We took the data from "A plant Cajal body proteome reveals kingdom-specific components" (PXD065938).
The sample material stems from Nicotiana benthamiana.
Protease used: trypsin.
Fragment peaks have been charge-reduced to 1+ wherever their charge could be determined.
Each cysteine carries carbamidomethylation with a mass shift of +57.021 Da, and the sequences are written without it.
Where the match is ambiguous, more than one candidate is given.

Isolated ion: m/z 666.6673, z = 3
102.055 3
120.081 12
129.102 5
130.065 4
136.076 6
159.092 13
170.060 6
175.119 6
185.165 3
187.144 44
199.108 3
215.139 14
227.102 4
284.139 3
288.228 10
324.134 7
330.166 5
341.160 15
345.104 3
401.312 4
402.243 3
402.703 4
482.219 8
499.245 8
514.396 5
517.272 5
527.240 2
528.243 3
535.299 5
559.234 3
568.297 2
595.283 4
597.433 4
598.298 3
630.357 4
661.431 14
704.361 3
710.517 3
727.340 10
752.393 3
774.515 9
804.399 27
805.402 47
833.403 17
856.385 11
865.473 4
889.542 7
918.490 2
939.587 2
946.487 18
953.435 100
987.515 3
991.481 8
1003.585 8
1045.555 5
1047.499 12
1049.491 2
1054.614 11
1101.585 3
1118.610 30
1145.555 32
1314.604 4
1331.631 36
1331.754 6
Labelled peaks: 175.12 y1 +R; 598.30 y4 +EFF; 727.34 y5 +E; 856.39 y6 +E; 953.44 y7 +P; 704.36 b6; 833.40 b7 +E; 946.49 b8 +L; 1045.56 b9 +V; 199.11 b2-17; 918.49 a8; 568.30 internal PDIEL; 102.06 imm(E); 120.08 imm(F); 136.08 imm(Y)
Best match: SKYPDIELVPEEEFFR
Reliability: 99%
Modified residues: none
Chemical formula: C93H136N20O29
Error: +0.9 ppm
Share of listed intensity explained: 30%
Cleavages seen: 8 of 15
Residues the ladder does not order: S1-I6, E13-F15